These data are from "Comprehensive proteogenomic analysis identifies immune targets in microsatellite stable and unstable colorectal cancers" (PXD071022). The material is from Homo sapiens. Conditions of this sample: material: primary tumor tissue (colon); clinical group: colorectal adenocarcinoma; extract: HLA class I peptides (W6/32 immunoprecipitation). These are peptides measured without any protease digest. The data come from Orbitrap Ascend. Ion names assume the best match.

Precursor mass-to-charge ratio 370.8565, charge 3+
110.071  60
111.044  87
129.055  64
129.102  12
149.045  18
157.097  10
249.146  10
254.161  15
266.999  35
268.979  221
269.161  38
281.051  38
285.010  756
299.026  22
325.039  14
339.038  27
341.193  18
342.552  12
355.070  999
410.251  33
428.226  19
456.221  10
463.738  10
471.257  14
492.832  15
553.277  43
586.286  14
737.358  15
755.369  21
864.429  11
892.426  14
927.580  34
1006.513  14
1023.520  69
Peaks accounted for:
| m/z | ion |
|---|---|
| 269.161 | y2 |
| 471.257 | y4 |
| 586.286 | y5 |
| 463.738 | y8^2+ |
| 1023.520 | y9 |
| 341.193 | b3 |
| 428.226 | b4 |
| 157.097 | a2 |
| 110.071 | imm(H) |
Rank 1: SPRSPDTTHL
Assignment confidence: high, 90%
Runners-up: n/a
Theoretical neutral mass: 1109.5465 Da
Share of listed intensity explained: 9%
Bonds covered: 7 of 9
Taxon: Homo sapiens